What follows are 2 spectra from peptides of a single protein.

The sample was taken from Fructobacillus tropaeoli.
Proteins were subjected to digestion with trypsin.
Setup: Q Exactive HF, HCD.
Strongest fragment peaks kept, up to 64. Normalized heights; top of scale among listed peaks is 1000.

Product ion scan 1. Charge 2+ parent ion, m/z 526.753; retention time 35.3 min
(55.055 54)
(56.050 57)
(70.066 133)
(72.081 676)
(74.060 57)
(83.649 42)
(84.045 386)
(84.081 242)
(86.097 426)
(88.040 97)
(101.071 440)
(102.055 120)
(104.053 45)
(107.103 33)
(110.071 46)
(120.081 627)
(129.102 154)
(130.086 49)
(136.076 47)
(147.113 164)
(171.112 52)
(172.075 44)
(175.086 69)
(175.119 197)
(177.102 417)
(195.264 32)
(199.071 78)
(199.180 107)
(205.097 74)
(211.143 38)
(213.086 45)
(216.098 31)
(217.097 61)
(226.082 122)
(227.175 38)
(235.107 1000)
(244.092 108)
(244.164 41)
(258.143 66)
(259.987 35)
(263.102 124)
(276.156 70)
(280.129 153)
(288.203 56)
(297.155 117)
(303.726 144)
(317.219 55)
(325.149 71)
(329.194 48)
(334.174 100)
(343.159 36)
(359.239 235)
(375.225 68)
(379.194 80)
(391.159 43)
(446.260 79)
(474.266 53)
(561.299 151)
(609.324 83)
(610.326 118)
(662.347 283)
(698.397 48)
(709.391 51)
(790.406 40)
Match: DFQTSDAIR
Probability: 99%
Other contenders: none
Ion assignments: 74.060 immonium T; 84.045 immonium Q-NH3; 86.097 immonium L/I; 88.040 a1; 101.071 immonium Q; 120.081 immonium F; 175.119 y1; 235.107 a2; 263.102 b2; 288.203 y2; 359.239 y3; 391.159 b3; 474.266 y4; 561.299 y5; 662.347 y6; 790.406 y7
Likely co-fragmented peptide: ENVVYAVEK (2+), giving 147.113 y1; 244.092 b2; 276.156 y2; 343.159 b3; 375.225 y3; 446.260 y4; 609.324 y5

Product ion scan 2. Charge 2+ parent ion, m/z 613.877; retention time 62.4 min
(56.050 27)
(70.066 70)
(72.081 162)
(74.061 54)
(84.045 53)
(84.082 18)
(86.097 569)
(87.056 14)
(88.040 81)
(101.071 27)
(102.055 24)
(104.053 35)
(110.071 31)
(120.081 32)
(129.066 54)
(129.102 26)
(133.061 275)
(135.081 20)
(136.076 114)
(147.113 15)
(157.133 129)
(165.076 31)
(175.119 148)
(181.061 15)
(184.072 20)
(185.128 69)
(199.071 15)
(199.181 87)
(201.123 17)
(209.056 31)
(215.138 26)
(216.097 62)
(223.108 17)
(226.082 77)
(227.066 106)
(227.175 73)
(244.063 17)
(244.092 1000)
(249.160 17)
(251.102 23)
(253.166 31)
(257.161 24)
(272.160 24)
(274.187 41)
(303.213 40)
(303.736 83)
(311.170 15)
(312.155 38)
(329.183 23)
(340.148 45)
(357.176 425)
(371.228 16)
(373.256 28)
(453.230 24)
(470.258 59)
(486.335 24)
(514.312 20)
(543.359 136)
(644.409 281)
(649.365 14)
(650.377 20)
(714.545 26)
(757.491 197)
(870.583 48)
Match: DQLLITGLVVR
Probability: 99%
Other contenders: none
Ion assignments: 72.081 immonium V; 74.061 immonium T; 84.045 immonium Q-NH3; 86.097 immonium L/I; 88.040 a1; 101.071 immonium Q; 175.119 y1; 199.181 internal LL-CO; 215.138 internal IT; 216.097 a2; 226.082 b2-H2O; 227.066 b2-NH3; 227.175 internal LL; 244.092 b2; 257.161 y2-NH3; 272.160 internal ITG; 274.187 y2; 329.183 a3; 340.148 b3-NH3; 357.176 b3; 371.228 internal TGLV; 373.256 y3; 453.230 b4-NH3; 470.258 b4; 486.335 y4; 543.359 y5; 644.409 y6; 757.491 y7; 870.583 y8

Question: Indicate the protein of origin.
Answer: Cysteine--tRNA ligase (cysS, A0A3F3H0W4).

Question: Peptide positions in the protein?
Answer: DFQTSDAIR (440-448), DQLLITGLVVR (449-459).

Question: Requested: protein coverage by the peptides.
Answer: The peptides include 20 of the 470 residues of the protein (4%).